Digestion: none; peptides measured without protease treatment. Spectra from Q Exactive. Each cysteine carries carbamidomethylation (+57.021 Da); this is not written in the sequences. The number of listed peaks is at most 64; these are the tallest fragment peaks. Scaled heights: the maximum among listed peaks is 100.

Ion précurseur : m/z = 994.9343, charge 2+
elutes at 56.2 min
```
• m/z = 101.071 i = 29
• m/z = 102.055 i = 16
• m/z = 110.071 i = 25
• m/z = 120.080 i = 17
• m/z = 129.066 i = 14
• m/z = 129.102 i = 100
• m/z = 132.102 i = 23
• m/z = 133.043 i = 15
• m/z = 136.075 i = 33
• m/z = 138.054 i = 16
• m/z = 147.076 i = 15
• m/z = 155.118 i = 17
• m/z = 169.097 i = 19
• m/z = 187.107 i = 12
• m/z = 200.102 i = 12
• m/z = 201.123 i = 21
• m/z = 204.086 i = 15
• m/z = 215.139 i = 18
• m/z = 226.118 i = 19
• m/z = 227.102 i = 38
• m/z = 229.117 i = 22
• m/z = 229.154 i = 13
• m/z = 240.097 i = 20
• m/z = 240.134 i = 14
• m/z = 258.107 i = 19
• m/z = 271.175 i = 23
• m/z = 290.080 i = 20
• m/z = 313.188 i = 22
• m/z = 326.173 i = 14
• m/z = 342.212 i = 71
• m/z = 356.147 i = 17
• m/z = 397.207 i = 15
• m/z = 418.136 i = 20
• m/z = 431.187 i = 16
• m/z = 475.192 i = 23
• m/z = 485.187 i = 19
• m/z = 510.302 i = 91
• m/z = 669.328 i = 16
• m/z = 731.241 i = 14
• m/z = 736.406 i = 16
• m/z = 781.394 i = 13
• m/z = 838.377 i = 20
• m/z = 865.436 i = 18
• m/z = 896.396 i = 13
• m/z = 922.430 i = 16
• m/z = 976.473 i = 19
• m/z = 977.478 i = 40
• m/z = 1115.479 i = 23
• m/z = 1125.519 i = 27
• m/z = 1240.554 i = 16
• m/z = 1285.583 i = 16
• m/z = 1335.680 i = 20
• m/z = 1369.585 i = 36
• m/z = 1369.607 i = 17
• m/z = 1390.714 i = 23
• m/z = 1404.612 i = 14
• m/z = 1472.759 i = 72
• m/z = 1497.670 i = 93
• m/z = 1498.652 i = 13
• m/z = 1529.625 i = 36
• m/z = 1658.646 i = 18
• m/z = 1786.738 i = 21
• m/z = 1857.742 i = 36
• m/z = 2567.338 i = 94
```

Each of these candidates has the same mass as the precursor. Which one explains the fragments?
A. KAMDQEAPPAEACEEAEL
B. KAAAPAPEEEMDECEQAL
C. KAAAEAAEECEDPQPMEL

B
Matched b and y ions: 2 for A, 13 for B and 4 for C.

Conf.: 0.99
Peak assignments: {"imm. Q": 101.07, "imm. E": 102.06, "y1": 132.10, "imm. C(cam)": 133.04, "AAP internal": 240.13, "b3": 271.18, "y3-H2O": 313.19, "b4": 342.21, "CEQ internal": 418.14, "PEEE internal": 485.19, "b6": 510.30, "b8": 736.41, "b9": 865.44, "b10-H2O": 976.47, "b11": 1125.52, "b12": 1240.55, "b13": 1369.59, "b14": 1529.63, "b15": 1658.65, "b16": 1786.74, "b17": 1857.74}